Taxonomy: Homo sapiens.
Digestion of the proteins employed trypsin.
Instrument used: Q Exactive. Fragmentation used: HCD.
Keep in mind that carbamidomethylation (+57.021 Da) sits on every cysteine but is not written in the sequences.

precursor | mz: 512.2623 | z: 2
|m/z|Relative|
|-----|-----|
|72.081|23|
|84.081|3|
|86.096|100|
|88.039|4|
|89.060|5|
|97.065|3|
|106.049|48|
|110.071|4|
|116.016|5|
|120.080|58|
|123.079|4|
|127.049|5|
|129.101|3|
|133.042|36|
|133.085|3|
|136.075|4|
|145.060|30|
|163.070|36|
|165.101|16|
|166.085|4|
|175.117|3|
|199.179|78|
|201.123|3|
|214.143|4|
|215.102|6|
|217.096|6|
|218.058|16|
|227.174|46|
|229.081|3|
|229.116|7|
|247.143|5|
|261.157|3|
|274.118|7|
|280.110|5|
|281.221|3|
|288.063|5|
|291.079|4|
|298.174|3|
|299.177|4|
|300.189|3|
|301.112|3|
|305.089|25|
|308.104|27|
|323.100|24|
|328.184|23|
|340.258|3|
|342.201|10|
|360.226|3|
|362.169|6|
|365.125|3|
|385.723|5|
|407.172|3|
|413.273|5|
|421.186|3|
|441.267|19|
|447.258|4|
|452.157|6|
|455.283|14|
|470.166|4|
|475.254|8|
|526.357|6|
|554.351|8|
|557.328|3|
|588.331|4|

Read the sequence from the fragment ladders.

The precursor has m/z 512.2623 and charge 2+, which gives a neutral mass of 1022.510 Da.

Series: y; read from: C-terminus; start: water plus a proton (19.018):
y1 106.049: +87.031 = S
y2 163.070: +57.021 = G
y3 323.100: +160.030 = C(+57.02)
y4 470.166: +147.066 = F
Last y -> MH+ (whole peptide): 553.35 = a gap (residues unknown)

Series: b; read from: N-terminus; start: a proton (1.007):
b2 227.174: +226.167 = a mass that would fit L/I + L/I
b3 340.258: +113.084 = L/I
b4 455.283: +115.025 = D
b5 554.351: +99.068 = V

These singly charged ions give only part of the sequence: <226.167>LDVFCGS. L = Leu or Ile.

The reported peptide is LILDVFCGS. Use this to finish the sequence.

226.167: LI, 226.168 by calculation
The peptide's calculated mass is 1022.511 Da.

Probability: 0.99
What each peak is: 106.049 [y1], 163.070 [y2], 323.100 [y3], 470.166 [y4], 227.174 [b2], 340.258 [b3], 455.283 [b4], 554.351 [b5], 88.039 [y1-H2O], 145.060 [y2-H2O], 305.089 [y3-H2O], 452.157 [y4-H2O], 199.179 [a2], 526.357 [a5], 201.123 [internal-LD-CO], 215.102 [internal-DV], 218.058 [internal-CG], 229.116 [internal-LD], 247.143 [internal-VF], 280.110 [internal-FC-CO], 308.104 [internal-FC], 328.184 [internal-LDV], 342.201 [internal-ILD], 362.169 [internal-DVF], 365.125 [internal-FCG], 407.172 [internal-VFC], 441.267 [internal-ILDV], 475.254 [internal-LDVF], 72.081 [immonium V], 86.096 [immonium L/I], 120.080 [immonium F], 133.042 [immonium C(cam)]